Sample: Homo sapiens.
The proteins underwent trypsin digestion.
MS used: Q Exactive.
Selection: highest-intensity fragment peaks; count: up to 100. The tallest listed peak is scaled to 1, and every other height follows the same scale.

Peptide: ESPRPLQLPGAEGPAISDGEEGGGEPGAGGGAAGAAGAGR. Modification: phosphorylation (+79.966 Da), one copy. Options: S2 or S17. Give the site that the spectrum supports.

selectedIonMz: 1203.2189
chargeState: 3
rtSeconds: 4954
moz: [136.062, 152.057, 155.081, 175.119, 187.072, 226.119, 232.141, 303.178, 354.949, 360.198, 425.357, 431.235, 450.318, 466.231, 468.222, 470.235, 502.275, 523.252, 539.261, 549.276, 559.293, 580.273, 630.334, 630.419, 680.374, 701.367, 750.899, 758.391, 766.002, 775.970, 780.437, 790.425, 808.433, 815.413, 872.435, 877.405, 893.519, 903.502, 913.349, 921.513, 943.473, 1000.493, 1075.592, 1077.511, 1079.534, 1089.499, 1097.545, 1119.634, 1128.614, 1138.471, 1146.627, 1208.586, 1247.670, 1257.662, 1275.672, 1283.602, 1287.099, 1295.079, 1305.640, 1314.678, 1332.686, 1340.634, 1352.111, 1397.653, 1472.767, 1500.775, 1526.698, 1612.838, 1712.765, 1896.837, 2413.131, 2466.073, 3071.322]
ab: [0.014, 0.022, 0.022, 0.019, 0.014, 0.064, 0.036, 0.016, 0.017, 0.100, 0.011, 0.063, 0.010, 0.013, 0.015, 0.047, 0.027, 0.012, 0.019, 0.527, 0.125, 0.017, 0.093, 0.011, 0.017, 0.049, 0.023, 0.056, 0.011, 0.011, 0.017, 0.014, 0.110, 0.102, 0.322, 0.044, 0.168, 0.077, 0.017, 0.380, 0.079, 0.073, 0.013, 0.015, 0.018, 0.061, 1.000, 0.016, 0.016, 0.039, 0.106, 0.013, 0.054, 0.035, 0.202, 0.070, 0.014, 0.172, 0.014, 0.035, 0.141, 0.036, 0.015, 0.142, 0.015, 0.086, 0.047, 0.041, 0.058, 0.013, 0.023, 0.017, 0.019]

Compatible with b8 at 921.513, b12 at 1275.672 and b13 at 1332.686: S17. Not compatible: S2. The modification is placed on S17, which gives ESPRPLQLPGAEGPAIS(ph)DGEEGGGEPGAGGGAAGAAGAGR.

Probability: 99%
Fragment annotation:
- 155.081: int. PG
- 175.119: y1
- 187.072: int. EG
- 226.119: int. PGA
- 232.141: y2
- 303.178: y3
- 360.198: y4
- 431.235: y5
- 470.235: b4
- 502.275: y6
- 549.276: y15^2+
- 559.293: y7
- 630.334: y8
- 680.374: b6
- 701.367: y9
- 750.899: b15^2+
- 758.391: y10
- 780.437: a7
- 790.425: b7-18
- 808.433: b7
- 815.413: y11
- 872.435: y12
- 893.519: a8
- 903.502: b8-18
- 921.513: b8
- 943.473: y13
- 1000.493: y14
- 1075.592: b10
- 1089.499: y27-98^2+
- 1097.545: y15
- 1128.614: b11-18
- 1138.471: y27^2+
- 1146.627: b11
- 1208.586: y16-18
- 1247.670: a12
- 1257.662: b12-18
- 1275.672: b12
- 1283.602: y17
- 1295.079: y32-98^2+
- 1314.678: b13-18
- 1332.686: b13
- 1340.634: y18
- 1397.653: y19
- 1500.775: b15
- 1526.698: y20
- 1712.765: y22
- 2413.131: b25-98